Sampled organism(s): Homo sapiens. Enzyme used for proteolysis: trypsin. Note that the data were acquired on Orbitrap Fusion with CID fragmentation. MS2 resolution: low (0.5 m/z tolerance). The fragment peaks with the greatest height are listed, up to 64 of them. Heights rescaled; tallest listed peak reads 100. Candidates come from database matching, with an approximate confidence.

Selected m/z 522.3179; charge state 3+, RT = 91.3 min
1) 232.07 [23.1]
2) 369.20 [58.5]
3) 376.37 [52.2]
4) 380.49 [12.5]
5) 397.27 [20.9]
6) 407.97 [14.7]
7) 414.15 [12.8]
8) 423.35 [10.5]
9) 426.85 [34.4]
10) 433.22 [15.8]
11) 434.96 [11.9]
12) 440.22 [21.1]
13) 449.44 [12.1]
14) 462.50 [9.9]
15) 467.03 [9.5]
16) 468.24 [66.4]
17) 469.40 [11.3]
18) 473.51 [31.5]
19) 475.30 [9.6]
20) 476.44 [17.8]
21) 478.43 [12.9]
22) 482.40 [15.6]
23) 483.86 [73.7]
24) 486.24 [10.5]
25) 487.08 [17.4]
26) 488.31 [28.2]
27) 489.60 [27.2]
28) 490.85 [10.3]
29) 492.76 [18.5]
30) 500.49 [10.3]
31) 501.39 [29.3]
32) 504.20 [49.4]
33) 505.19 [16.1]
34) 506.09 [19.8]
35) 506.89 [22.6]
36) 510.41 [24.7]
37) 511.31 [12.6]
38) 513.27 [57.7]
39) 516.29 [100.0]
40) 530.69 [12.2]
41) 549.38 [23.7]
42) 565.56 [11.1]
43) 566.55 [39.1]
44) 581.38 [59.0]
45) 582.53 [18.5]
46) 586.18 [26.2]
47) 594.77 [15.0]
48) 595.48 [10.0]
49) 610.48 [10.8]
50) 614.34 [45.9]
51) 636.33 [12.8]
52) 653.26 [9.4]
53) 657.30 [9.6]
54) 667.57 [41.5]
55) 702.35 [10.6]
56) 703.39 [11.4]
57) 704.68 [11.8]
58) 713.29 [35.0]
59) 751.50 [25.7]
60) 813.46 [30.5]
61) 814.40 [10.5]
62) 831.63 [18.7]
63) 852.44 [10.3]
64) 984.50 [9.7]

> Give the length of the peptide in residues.
It has 12 residues.

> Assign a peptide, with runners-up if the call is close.
[TMT6plex]-LAAEVTK[Acetyl]LVHGR (confidence 99%)

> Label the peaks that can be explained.
232.07: y2, 369.20: y3, 376.37: y6^2+, 407.97: b6^2+, 426.85: y7^2+, 468.24: y4, 469.40: y4 M+1, 476.44: y8^2+, 483.86: b7-H2O^2+, 492.76: b7^2+, 516.29: prec-H2O^3+, 549.38: b8^2+, 581.38: y5, 582.53: y5 M+1, 614.34: b4, 667.57: b10^2+, 713.29: b5, 751.50: y6, 852.44: y7, 984.50: b7

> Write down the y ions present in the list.
y2, y3, y4, y5, y6, y7 and y8.

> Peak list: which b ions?
b4, b5, b6, b7, b8 and b10.